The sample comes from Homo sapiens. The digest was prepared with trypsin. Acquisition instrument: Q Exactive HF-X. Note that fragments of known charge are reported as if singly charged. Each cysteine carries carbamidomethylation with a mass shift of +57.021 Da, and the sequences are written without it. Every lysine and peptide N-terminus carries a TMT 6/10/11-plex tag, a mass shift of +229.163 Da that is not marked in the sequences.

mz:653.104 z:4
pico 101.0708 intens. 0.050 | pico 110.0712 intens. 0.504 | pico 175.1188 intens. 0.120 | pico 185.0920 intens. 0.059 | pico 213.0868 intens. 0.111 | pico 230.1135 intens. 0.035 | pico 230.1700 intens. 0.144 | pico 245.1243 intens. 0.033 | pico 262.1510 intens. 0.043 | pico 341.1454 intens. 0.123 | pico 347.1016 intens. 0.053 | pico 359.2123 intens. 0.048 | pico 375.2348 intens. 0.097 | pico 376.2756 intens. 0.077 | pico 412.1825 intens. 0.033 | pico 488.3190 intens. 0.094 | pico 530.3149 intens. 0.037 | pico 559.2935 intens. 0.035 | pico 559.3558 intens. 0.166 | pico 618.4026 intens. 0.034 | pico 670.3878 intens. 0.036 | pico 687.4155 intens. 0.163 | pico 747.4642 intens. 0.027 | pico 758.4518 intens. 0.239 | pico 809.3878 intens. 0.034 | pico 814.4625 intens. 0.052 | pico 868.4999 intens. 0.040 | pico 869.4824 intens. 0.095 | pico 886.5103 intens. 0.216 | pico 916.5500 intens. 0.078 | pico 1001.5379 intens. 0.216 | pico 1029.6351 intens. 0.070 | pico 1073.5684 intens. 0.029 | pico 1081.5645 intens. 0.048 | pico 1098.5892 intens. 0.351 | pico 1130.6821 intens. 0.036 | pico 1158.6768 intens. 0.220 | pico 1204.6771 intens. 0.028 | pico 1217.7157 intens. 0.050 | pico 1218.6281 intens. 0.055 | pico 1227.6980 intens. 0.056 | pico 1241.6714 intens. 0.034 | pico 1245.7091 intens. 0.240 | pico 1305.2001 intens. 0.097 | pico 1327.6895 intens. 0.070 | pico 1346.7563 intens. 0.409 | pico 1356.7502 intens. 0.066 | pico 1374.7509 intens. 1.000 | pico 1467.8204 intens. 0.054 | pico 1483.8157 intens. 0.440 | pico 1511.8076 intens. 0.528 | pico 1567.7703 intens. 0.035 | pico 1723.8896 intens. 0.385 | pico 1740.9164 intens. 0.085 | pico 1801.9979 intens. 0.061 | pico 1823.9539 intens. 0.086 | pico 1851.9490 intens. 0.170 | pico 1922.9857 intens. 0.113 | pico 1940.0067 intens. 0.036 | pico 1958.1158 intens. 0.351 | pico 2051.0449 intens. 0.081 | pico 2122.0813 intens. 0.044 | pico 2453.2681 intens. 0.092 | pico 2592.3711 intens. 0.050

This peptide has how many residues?
Length: 19 residues.

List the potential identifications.
EAEKLESEHPDQAQAILSR
Match probability: 0.99
Close rivals: none found

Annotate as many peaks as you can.
101.0708  immonium Q
110.0712  immonium H
175.1188  y1
185.0920  int PD-CO
213.0868  int PD
230.1700  intact tag
245.1243  y2-NH3
262.1510  y2
341.1454  int PDQ
359.2123  b1
375.2348  y3
412.1825  int PDQA
488.3190  y4
559.2935  b3
559.3558  y5
670.3878  y6-NH3
687.4155  y6
758.4518  y7
868.4999  y8-H2O
869.4824  y8-NH3
886.5103  y8
916.5500  b4
1001.5379  y9
1029.6351  b5
1081.5645  y10-NH3
1098.5892  y10
1130.6821  a6
1158.6768  b6
1217.7157  a7
1218.6281  y11-NH3
1227.6980  b7-H2O
1245.7091  b7
1305.2001  precursor^2
1346.7563  a8
1356.7502  b8-H2O
1374.7509  b8
1483.8157  a9
1511.8076  b9
1723.8896  b11
1823.9539  a12
1851.9490  b12
1922.9857  b13
2051.0449  b14
2122.0813  b15

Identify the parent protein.
Spectrin beta chain, non-erythrocytic 1 (SPTBN1, Q01082), residues 1018 to 1036.